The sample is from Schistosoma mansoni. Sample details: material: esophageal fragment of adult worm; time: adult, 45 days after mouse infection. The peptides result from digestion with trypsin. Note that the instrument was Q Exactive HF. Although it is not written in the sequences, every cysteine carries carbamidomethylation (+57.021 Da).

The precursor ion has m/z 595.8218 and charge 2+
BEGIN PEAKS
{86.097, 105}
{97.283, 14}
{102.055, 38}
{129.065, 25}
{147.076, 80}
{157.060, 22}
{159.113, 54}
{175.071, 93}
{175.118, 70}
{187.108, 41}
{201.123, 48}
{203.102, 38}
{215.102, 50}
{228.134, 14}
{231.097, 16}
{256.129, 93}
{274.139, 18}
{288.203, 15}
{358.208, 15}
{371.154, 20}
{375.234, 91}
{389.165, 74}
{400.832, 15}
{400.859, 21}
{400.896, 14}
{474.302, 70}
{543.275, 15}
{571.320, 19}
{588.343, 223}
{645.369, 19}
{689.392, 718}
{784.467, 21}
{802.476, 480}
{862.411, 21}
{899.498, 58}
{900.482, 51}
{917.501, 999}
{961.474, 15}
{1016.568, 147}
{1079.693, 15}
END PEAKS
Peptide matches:
1) SSVDLTNVSIR (prob. 99%)
PTMs: none
Elemental formula: C49H87N15O19
Precursor error: -1.0 ppm
Matched intensity: 93%
Bonds covered: 9 of 10
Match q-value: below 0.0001
Precursor neutral mass: 1189.629 Da
Labelled peaks: {"imm. L/I": 86.097, "a(2)": 147.076, "b(2)-H2O": 157.060, "int. SV-CO": 159.113, "b(2)": 175.071, "y(1)": 175.118, "int. SV": 187.108, "int. SI": 201.123, "int. VD": 215.102, "b(3)-H2O": 256.129, "b(3)": 274.139, "y(2)": 288.203, "y(3)-NH3": 358.208, "b(4)-H2O": 371.154, "y(3)": 375.234, "b(4)": 389.165, "y(4)": 474.302, "y(5)-NH3": 571.320, "y(5)": 588.343, "y(6)": 689.392, "y(7)-H2O": 784.467, "y(7)": 802.476, "y(8)-H2O": 899.498, "y(8)-NH3": 900.482, "y(8)": 917.501, "y(9)": 1016.568}